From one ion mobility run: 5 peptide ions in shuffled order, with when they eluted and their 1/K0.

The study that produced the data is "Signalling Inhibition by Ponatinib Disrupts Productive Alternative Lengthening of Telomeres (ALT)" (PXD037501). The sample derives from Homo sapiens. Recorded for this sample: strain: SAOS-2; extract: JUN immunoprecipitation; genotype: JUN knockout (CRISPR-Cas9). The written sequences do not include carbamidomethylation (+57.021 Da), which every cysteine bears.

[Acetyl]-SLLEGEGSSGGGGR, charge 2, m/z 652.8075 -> 1/K0 0.868, RT 27.6 min
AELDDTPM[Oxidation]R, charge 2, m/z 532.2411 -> 1/K0 0.800, RT 15.0 min
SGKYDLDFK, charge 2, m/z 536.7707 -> 1/K0 0.832, RT 24.9 min
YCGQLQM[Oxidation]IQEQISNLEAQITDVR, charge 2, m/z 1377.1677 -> 1/K0 1.303, RT 87.0 min
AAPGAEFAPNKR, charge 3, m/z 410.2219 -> 1/K0 0.710, RT 15.1 min